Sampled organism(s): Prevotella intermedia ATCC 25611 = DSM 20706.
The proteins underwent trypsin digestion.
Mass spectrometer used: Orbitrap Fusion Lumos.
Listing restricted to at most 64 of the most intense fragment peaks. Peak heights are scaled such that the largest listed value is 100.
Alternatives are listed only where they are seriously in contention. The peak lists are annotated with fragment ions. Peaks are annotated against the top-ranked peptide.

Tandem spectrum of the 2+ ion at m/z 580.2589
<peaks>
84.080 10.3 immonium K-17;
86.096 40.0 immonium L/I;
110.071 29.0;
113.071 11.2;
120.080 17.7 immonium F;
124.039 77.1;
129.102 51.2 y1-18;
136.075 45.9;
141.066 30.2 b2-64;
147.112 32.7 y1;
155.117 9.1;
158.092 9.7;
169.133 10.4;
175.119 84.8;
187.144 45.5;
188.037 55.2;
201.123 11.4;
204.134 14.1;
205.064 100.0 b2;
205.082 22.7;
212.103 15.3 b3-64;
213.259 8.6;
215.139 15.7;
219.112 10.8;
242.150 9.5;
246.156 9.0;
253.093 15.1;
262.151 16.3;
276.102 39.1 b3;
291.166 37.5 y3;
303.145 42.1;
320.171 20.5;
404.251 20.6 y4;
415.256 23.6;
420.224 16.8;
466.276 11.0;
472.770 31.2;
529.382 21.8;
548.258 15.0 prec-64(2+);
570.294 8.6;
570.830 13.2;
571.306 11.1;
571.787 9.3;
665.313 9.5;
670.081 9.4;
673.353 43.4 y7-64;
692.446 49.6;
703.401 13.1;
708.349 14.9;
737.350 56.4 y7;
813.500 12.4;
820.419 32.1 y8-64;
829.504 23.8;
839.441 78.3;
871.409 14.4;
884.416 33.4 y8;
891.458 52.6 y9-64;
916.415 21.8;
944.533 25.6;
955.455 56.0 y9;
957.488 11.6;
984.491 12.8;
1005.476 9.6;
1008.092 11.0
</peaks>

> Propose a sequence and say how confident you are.
GM(ox)AFGM(ox)EIGSK
Confidence: high, 99%